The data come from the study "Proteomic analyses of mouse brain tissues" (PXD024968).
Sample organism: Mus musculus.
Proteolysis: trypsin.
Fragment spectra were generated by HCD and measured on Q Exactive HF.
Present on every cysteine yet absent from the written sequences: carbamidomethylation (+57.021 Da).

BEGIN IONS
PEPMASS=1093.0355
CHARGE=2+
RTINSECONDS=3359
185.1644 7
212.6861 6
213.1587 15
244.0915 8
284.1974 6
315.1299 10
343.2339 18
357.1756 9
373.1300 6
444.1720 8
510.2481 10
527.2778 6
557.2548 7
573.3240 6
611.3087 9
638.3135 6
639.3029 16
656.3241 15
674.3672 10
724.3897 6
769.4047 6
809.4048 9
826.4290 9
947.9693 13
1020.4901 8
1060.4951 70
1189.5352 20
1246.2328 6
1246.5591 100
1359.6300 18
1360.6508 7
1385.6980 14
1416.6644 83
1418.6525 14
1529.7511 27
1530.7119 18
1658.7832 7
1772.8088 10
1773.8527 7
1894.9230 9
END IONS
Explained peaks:
  343.23 y3
  573.32 y5
  674.37 y6
  1060.50 y9
  1189.54 y10
  1246.56 y11
  1359.63 y12
  1416.66 y13
  1529.75 y14
  1658.78 y15
  1772.81 y16
  213.16 b2
  284.20 b3
  527.28 b5
  656.32 b6
  769.40 b7
  826.43 b8
  510.25 b5-NH3
  638.31 b6-H2O
  639.30 b6-NH3
  809.40 b8-NH3
  185.16 a2
  244.09 internal-EN
  315.13 internal-AEN
  357.18 internal-NEI
  444.17 internal-AENE
Proposed peptide: VLAENEIGIGEPCETTEPVK
Conf.: very high, 99%
Modified residues: only the fixed ones | Chemical formula: C93H153N23O35S | Calculated mass: 2184.0620 Da | Precursor mass error: -2.5 ppm | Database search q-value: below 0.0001 | Taxon: Mus musculus | Measured neutral mass: 2184.056 Da | Order not shown by the fragments: V1-L2, P12-E14, T16-E17, P18-K20